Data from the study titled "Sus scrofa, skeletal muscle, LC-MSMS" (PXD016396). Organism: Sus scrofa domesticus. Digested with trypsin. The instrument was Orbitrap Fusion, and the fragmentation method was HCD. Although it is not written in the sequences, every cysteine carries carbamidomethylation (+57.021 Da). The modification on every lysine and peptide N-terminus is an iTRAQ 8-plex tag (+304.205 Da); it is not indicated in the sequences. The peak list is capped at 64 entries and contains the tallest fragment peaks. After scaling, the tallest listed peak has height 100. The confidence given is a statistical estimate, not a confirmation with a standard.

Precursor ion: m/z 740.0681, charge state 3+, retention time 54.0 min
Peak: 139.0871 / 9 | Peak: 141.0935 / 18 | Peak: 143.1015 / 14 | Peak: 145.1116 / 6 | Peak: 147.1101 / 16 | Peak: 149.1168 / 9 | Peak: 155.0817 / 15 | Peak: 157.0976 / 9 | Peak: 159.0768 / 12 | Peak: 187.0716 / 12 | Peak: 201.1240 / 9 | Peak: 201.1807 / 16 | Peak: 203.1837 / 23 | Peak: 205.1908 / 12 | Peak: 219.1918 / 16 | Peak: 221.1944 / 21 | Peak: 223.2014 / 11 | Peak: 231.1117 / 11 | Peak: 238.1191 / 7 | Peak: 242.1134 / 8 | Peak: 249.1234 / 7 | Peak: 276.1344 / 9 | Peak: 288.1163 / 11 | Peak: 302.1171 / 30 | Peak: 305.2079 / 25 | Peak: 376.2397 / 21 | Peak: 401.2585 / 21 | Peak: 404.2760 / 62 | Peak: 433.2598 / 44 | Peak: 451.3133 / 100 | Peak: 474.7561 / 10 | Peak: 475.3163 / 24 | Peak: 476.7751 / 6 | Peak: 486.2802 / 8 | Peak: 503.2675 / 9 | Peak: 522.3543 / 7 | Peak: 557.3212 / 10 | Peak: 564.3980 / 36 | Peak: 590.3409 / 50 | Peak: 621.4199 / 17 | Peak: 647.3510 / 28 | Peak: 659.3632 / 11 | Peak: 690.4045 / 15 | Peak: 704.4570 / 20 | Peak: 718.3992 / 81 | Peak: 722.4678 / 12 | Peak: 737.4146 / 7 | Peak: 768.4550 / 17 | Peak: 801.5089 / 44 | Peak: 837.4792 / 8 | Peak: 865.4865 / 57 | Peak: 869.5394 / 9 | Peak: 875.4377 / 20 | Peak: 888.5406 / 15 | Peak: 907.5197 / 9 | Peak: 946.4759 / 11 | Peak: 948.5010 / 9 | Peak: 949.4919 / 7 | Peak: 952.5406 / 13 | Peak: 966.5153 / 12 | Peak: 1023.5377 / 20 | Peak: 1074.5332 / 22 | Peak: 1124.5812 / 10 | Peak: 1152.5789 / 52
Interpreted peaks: 451.3133 = y1 +K, 564.3980 = y2 +I, 621.4199 = y3 +G, 722.4678 = y4 +T, 869.5394 = y5 +F, 659.3632 = b4, 875.4377 = b6 +TD, 946.4759 = b7 +A, 1074.5332 = b8 +Q, 704.4570 = y4-H2O, 288.1163 = TDA internal
Assignment: AGPETDAQFQFTGIK [high, 99%]
Monoisotopic mass: 2217.1891 Da | Precursor mass error: -3.0 ppm | Matched intensity: 21% | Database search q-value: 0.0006 | Source protein: ATP synthase membrane subunit k (ATP5MK, A0A4X1TN07) | Protein positions: 2-16 | Protein's organism: Sus scrofa | Precursor neutral mass: 2217.182 Da